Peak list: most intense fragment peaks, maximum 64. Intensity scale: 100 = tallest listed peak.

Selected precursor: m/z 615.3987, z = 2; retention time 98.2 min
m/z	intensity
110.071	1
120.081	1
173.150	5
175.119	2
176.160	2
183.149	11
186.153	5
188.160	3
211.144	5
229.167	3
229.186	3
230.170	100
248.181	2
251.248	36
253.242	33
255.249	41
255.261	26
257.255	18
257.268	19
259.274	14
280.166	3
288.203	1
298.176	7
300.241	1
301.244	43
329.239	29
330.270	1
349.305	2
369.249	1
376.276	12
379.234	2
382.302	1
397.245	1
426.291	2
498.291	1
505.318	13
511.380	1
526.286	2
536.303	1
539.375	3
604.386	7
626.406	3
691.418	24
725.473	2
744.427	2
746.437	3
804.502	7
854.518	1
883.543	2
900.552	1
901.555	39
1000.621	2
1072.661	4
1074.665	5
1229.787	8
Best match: [TMT6plex]-VPSLEVK[TMT6plex], less likely; alternatively [TMT6plex]-VPSLVEK[TMT6plex], less likely; alternatively [TMT6plex]-VPLSEVK[TMT6plex], less likely
Measured neutral mass: 1228.783 Da
Peak labels for the first candidate:
m/z 230.17: cleaved tag
m/z 280.17: int. PSL-H2O
m/z 298.18: int. PSL
m/z 301.24: a1
m/z 329.24: b1
m/z 376.28: y1
m/z 426.29: b2
m/z 526.29: int. PSLEV
m/z 604.39: y3
m/z 626.41: b4
m/z 804.50: y5
m/z 854.52: b6
m/z 883.54: y6-H2O
m/z 901.56: y6
m/z 1229.79: prec

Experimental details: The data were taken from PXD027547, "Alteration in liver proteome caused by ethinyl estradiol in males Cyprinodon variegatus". The origin of the sample is Cyprinodon variegatus. Experimental condition: run type: fraction series; material: liver; sex: male; TMT mix: 5 ethinyl estradiol 100 ng/L pools and 5 solvent control (DMSO) pools; time: 7 days exposure. The proteins were cleaved with trypsin. Note that the instrument was LTQ Orbitrap Elite.